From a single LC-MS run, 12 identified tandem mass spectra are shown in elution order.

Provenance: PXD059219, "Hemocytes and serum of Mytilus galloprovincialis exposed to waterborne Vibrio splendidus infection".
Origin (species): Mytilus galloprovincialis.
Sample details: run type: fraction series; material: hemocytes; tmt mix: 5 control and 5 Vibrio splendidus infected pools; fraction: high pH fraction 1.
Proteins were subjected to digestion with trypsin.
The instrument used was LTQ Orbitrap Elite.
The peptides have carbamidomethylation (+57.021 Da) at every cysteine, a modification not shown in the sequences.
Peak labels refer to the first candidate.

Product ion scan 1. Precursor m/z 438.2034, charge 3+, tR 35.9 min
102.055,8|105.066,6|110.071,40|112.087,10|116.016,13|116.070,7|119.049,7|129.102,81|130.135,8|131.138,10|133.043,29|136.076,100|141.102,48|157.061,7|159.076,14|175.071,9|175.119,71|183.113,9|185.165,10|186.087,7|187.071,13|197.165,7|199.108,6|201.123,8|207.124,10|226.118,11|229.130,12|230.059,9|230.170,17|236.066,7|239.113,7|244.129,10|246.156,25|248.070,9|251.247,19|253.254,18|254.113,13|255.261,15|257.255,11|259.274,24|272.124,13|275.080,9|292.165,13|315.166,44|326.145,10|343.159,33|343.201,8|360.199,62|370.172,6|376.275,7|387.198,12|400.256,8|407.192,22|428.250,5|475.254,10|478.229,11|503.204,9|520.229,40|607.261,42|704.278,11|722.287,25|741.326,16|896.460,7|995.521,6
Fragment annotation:
* 175.119 = y1
* 246.156 = y2
* 360.199 = y3
* 520.229 = y4
* 607.261 = y5
* 722.287 = y6
* 292.165 = b2
* 407.192 = b3
* 478.229 = b4
* 229.130 = y2-NH3
* 503.204 = y4-NH3
* 704.278 = y6-H2O
* 315.166 = internal KDA
* 428.250 = internal KDAL
* 112.087 = imm(R-NH3)
* 133.043 = imm(C(cam))
* 136.076 = imm(Y)
Candidate peptides:
  YKDALDSCNAR, probability 0.98
Formula: C53H85N17O20S | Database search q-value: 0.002

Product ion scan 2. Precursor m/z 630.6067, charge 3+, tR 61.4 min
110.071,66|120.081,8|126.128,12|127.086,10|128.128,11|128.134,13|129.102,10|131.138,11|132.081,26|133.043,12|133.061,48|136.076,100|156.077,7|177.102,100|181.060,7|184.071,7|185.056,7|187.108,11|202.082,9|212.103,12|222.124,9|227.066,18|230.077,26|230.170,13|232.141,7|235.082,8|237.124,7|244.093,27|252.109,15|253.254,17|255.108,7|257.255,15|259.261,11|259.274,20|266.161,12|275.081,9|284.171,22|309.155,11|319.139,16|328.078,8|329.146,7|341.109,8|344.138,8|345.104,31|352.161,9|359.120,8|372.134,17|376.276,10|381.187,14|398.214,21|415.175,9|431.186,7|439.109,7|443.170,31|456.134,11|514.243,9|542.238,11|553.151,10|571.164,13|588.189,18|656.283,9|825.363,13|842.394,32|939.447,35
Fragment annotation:
* 284.171 = y2
* 398.214 = y3
* 842.394 = y8
* 939.447 = y9
* 244.093 = b2
* 359.120 = b3
* 588.189 = b5
* 129.102 = y1-H2O
* 266.161 = y2-H2O
* 381.187 = y3-NH3
* 825.363 = y8-NH3
* 227.066 = b2-NH3
* 341.109 = b3-H2O
* 456.134 = b4-NH3
* 571.164 = b5-NH3
* 212.103 = internal PGG
* 275.081 = internal GGC
* 329.146 = internal NDV
* 345.104 = internal DND
* 372.134 = internal PGGC
* 443.170 = internal PGGCA
* 542.238 = internal PGGCAV
* 110.071 = imm(H)
* 133.043 = imm(C(cam))
* 136.076 = imm(Y)
Candidate peptides:
  DQDNDVYTPGGCAVNHK, probability 0.90
Formula: C77H116N24O30S | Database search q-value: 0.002

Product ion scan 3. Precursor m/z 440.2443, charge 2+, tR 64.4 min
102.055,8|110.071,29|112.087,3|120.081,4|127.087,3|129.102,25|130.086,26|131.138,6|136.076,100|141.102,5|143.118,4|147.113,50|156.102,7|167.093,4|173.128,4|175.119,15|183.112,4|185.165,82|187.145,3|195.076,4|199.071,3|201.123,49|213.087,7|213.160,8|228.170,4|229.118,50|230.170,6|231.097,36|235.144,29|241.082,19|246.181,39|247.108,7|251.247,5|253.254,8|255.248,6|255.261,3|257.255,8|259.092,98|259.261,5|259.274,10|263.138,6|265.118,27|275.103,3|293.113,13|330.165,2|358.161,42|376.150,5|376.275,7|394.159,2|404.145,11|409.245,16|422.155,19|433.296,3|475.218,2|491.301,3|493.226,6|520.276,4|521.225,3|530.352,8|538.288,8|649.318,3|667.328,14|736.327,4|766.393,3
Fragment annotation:
* 147.113 = y1
* 246.181 = y2
* 409.245 = y3
* 538.288 = y4
* 667.328 = y5
* 766.393 = y6
* 213.160 = b2
* 129.102 = y1-H2O
* 130.086 = y1-NH3
* 228.170 = y2-H2O
* 520.276 = y4-H2O
* 649.318 = y5-H2O
* 185.165 = a2
* 358.161 = internal VEE
* 404.145 = internal EEY-H2O
* 422.155 = internal EEY
* 521.225 = internal VEEY
* 102.055 = imm(E)
* 136.076 = imm(Y)
Candidate peptides:
  LVEEYVK, probability 0.99
Formula: C41H66N8O13 | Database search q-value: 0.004

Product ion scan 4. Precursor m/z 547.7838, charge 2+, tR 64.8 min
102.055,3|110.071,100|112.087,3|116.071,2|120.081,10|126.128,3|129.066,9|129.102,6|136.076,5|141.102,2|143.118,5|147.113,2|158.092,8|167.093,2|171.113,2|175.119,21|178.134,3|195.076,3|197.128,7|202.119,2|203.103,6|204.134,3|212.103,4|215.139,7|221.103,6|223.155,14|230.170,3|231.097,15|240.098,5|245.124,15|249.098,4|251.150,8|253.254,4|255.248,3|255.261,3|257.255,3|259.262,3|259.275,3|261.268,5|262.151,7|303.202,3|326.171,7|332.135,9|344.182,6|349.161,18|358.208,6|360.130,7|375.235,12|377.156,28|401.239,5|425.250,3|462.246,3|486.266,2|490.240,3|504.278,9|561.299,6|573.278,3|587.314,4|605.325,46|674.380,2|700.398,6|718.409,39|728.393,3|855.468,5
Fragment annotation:
* 175.119 = y1
* 262.151 = y2
* 375.235 = y3
* 504.278 = y4
* 605.325 = y5
* 718.409 = y6
* 855.468 = y7
* 240.098 = b2
* 377.156 = b3
* 490.240 = b4
* 158.092 = y1-NH3
* 245.124 = y2-NH3
* 358.208 = y3-NH3
* 486.266 = y4-H2O
* 587.314 = y5-H2O
* 700.398 = y6-H2O
* 360.130 = b3-NH3
* 573.278 = b5-H2O
* 212.103 = a2
* 349.161 = a3
* 462.246 = a4
* 197.128 = internal LT-H2O
* 203.103 = internal TE-CO
* 215.139 = internal LT
* 223.155 = internal HL-CO
* 231.097 = internal TE
* 251.150 = internal HL
* 326.171 = internal LTE-H2O
* 344.182 = internal LTE
* 102.055 = imm(E)
* 110.071 = imm(H)
* 112.087 = imm(R-NH3)
Candidate peptides:
  (-17.03)-QQHLTELSR, probability 0.99
Formula: C46H75N15O16 | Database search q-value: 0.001

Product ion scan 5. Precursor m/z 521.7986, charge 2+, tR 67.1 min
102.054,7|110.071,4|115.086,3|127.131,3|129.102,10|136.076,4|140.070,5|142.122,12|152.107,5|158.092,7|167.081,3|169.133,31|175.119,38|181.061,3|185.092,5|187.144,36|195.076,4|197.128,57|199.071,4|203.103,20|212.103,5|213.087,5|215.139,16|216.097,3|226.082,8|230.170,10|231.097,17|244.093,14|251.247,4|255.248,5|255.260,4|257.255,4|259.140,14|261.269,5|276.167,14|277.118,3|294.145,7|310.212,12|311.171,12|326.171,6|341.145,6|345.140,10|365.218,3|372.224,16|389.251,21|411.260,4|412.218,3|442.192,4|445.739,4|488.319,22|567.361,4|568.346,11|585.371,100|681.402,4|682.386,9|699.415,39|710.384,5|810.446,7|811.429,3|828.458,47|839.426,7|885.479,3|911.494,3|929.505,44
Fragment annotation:
* 175.119 = y1
* 276.167 = y2
* 389.251 = y3
* 488.319 = y4
* 585.371 = y5
* 699.415 = y6
* 828.458 = y7
* 929.505 = y8
* 215.139 = b2
* 158.092 = y1-NH3
* 259.140 = y2-NH3
* 372.224 = y3-NH3
* 567.361 = y5-H2O
* 568.346 = y5-NH3
* 681.402 = y6-H2O
* 682.386 = y6-NH3
* 810.446 = y7-H2O
* 811.429 = y7-NH3
* 911.494 = y8-H2O
* 197.128 = b2-H2O
* 326.171 = b3-H2O
* 187.144 = a2
* 203.103 = internal TE-CO
* 212.103 = internal NP
* 213.087 = internal TE-H2O
* 216.097 = internal EN-CO
* 226.082 = internal EN-H2O
* 231.097 = internal TE
* 244.093 = internal EN
* 310.212 = internal PVL
* 311.171 = internal NPV
* 341.145 = internal ENP
* 345.140 = internal TEN
* 411.260 = internal PVLT
* 442.192 = internal TENP
* 102.054 = imm(E)
Candidate peptides:
  ITENPVLTR, probability 0.99
Formula: C45H79N13O15 | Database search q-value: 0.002

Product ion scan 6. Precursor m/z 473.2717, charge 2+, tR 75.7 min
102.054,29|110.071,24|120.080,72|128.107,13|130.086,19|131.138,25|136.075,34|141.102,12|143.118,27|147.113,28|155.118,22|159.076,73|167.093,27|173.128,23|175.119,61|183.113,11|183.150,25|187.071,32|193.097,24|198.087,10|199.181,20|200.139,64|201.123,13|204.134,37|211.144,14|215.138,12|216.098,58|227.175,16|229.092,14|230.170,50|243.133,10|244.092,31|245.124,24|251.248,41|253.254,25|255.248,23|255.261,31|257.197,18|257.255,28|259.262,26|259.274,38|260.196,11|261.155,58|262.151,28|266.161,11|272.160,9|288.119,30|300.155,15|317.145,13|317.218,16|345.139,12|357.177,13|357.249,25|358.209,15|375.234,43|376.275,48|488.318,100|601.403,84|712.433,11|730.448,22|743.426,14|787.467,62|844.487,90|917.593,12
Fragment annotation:
* 175.119 = y1
* 262.151 = y2
* 375.234 = y3
* 488.318 = y4
* 601.403 = y5
* 730.448 = y6
* 787.467 = y7
* 844.487 = y8
* 159.076 = b2
* 216.098 = b3
* 345.139 = b4
* 245.124 = y2-NH3
* 358.209 = y3-NH3
* 712.433 = y6-H2O
* 198.087 = b3-H2O
* 317.145 = a4
* 244.092 = internal GGE
* 300.155 = internal GEI
* 357.177 = internal GGEI
* 102.054 = imm(E)
Candidate peptides:
  TGGEILLSR, probability 0.99
Formula: C40H72N12O14 | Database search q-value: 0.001

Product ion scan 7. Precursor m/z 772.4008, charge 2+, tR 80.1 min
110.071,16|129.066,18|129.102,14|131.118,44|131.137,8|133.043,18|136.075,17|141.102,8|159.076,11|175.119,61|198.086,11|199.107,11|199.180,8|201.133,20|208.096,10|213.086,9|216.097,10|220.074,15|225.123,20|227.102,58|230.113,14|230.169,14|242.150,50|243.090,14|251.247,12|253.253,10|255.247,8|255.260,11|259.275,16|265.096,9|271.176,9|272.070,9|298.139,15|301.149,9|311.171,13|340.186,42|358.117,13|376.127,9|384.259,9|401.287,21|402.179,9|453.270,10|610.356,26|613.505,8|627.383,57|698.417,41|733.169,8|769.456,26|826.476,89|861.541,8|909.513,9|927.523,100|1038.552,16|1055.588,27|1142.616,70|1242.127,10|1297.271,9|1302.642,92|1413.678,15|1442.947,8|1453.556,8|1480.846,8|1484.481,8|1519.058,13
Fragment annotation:
* 175.119 = y1
* 401.287 = y3
* 627.383 = y5
* 698.417 = y6
* 769.456 = y7
* 826.476 = y8
* 927.523 = y9
* 1055.588 = y10
* 1142.616 = y11
* 1302.642 = y12
* 242.150 = b2
* 402.179 = b3
* 271.176 = y2-NH3
* 384.259 = y3-NH3
* 610.356 = y5-NH3
* 909.513 = y9-H2O
* 1038.552 = y10-NH3
* 1413.678 = y13-NH3
* 225.123 = b2-NH3
* 129.066 = internal GA
* 159.076 = internal TG
* 198.086 = internal SQ-H2O
* 199.107 = internal PE-CO
* 216.097 = internal SQ
* 227.102 = internal PE
* 230.113 = internal QT
* 298.139 = internal APE
* 301.149 = internal TGAA
* 340.186 = internal PEI
* 358.117 = internal QCS-H2O
* 376.127 = internal QCS
* 453.270 = internal PEII
* 133.043 = imm(C(cam))
Candidate peptides:
  IQCSQTGAAPEIIR, probability 0.99
Formula: C64H110N20O22S | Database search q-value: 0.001

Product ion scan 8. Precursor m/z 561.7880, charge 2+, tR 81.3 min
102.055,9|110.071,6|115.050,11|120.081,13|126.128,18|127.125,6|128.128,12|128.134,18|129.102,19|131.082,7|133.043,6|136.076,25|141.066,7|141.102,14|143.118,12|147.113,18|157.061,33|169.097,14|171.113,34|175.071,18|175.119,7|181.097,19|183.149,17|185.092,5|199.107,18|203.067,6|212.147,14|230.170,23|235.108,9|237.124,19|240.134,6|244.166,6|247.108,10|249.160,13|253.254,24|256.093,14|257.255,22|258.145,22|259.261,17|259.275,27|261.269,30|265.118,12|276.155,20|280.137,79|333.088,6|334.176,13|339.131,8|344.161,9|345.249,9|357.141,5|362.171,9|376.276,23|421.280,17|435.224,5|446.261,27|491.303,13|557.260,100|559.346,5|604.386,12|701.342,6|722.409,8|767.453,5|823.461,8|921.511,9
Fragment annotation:
* 147.113 = y1
* 276.155 = y2
* 446.261 = y4
* 559.346 = y5
* 722.409 = y6
* 823.461 = y7
* 203.067 = b2
* 129.102 = y1-H2O
* 258.145 = y2-H2O
* 175.071 = a2
* 102.055 = imm(E)
* 136.076 = imm(Y)
Candidate peptides:
  SDPTYIGIEK, probability 0.99
Formula: C50H79N11O18 | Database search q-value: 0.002

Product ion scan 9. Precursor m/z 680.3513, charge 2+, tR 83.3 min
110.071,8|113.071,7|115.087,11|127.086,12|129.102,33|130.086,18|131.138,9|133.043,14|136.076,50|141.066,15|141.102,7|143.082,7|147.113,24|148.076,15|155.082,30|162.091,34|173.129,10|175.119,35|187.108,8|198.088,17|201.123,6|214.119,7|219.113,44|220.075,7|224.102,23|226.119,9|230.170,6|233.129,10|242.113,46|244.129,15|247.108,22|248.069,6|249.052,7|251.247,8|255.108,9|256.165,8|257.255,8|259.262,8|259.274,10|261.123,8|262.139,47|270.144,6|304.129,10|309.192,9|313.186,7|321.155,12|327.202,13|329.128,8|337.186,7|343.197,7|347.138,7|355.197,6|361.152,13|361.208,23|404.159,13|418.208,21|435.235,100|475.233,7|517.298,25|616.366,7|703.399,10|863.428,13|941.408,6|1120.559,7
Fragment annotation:
* 147.113 = y1
* 262.139 = y2
* 361.208 = y3
* 517.298 = y5
* 616.366 = y6
* 703.399 = y7
* 863.428 = y8
* 1120.559 = y11
* 143.082 = b2
* 129.102 = y1-H2O
* 130.086 = y1-NH3
* 244.129 = y2-H2O
* 343.197 = y3-H2O
* 115.087 = a2
* 224.102 = internal PGS-H2O
* 226.119 = internal APG
* 242.113 = internal PGS
* 256.165 = internal VGV
* 329.128 = internal CSV-H2O
* 347.138 = internal CSV
* 355.197 = internal PGSL
* 361.152 = internal SLC
* 404.159 = internal CSVG
* 133.043 = imm(C(cam))
Candidate peptides:
  AAPGSLCSVGVVDK, probability 0.99
Formula: C57H98N16O20S | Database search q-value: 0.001

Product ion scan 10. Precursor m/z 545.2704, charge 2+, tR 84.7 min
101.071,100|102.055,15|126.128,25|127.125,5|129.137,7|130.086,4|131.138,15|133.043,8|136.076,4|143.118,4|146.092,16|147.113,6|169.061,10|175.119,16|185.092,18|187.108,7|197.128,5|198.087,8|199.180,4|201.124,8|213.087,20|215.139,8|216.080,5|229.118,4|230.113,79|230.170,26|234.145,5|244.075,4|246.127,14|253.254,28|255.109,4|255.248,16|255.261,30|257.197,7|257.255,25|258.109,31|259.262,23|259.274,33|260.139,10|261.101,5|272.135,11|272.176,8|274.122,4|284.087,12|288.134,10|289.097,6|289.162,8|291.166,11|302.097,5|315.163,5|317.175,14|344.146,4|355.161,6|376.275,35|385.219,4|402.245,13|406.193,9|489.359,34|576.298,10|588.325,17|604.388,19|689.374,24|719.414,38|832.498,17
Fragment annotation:
* 175.119 = y1
* 289.162 = y2
* 402.245 = y3
* 588.325 = y4
* 689.374 = y5
* 302.097 = b3
* 272.135 = y2-NH3
* 385.219 = y3-NH3
* 169.061 = b2-H2O
* 284.087 = b3-H2O
* 102.055 = a1
Candidate peptides:
  EGDVTWINR, probability 0.90
Formula: C47H72N14O16 | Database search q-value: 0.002

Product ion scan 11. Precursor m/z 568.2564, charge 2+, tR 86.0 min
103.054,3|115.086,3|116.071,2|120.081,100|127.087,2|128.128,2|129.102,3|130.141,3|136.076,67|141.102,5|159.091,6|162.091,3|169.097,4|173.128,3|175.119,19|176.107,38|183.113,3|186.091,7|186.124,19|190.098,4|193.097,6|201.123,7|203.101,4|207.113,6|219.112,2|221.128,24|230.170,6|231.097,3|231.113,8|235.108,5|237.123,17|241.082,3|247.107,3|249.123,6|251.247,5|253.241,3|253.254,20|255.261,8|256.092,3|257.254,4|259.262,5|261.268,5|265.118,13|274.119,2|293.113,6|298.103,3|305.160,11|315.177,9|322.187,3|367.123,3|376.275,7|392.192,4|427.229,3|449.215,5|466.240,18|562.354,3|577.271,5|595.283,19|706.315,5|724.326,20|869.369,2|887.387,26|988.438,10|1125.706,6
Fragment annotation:
* 175.119 = y1
* 322.187 = y2
* 466.240 = y4
* 595.283 = y5
* 724.326 = y6
* 887.387 = y7
* 988.438 = y8
* 249.123 = b2
* 305.160 = y2-NH3
* 392.192 = y3-NH3
* 449.215 = y4-NH3
* 577.271 = y5-H2O
* 706.315 = y6-H2O
* 231.113 = b2-H2O
* 221.128 = a2
* 207.113 = internal SF-CO
* 235.108 = internal SF
* 237.123 = internal TY-CO
* 247.107 = internal TY-H2O
* 265.118 = internal TY
* 293.113 = internal YE
* 120.081 = imm(F)
* 136.076 = imm(Y)
Candidate peptides:
  FTYEEGSFR, probability 0.99
Formula: C52H70N12O17 | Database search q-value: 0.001

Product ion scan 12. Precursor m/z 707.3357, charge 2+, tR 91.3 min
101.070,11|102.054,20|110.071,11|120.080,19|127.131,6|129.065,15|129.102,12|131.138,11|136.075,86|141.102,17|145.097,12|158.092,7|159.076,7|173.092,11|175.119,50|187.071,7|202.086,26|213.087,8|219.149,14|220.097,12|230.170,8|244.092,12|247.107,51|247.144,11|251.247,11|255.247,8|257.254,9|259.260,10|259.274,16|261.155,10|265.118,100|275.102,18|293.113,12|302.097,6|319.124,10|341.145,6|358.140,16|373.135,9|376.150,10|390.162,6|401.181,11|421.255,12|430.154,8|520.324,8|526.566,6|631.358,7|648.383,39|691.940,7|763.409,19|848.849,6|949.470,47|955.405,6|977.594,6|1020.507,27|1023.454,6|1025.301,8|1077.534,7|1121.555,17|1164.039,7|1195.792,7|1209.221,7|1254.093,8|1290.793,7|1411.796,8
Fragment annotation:
* 175.119 = y1
* 421.255 = y3
* 520.324 = y4
* 648.383 = y5
* 763.409 = y6
* 949.470 = y8
* 1020.507 = y9
* 1121.555 = y10
* 293.113 = b2
* 158.092 = y1-NH3
* 631.358 = y5-NH3
* 275.102 = b2-H2O
* 376.150 = b3-H2O
* 102.054 = a1
* 265.118 = a2
* 129.065 = internal AG
* 145.097 = internal TA-CO
* 159.076 = internal GE-CO
* 173.092 = internal TA
* 187.071 = internal GE
* 219.149 = internal VF-CO
* 244.092 = internal DQ
* 247.144 = internal VF
* 302.097 = internal GED
* 373.135 = internal EDQ
* 430.154 = internal GEDQ
* 101.070 = imm(Q)
* 120.080 = imm(F)
* 136.075 = imm(Y)
Candidate peptides:
  EYTAGEDQVFVR, probability 0.99
Formula: C62H92N16O22 | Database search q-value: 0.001